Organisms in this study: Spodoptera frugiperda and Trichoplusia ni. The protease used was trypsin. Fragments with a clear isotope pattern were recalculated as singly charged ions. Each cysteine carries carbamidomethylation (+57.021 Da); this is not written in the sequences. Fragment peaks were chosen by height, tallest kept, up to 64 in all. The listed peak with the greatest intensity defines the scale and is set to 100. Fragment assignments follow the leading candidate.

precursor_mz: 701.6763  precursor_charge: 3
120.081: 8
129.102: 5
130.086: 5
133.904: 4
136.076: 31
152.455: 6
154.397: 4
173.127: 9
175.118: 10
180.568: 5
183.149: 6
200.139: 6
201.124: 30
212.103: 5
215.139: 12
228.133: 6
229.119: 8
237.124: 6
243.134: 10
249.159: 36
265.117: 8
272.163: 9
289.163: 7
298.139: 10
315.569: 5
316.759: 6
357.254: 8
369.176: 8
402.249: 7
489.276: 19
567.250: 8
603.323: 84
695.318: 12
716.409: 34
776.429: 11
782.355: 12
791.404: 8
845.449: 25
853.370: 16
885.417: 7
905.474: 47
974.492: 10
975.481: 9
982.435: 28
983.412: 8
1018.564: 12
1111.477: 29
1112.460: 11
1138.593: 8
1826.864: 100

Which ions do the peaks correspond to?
{"y1": 175.118, "y2": 289.163, "y3": 402.249, "y4": 489.276, "y5": 603.323, "y6": 716.409, "y7": 845.449, "y8": 974.492, "y17": 1826.864, "a2": 249.159, "int(SL-CO)": 173.127, "int(LN-CO)": 200.139, "int(SL)": 201.124, "int(EL-CO)": 215.139, "int(LN)": 228.133, "int(EL)": 243.134, "immonium Y": 136.076}

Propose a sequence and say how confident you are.
YIPPGWEGASAEELNSLNR
ID confidence: 0.99
Competing matches: none in contention

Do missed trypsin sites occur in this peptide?
No missed cleavages.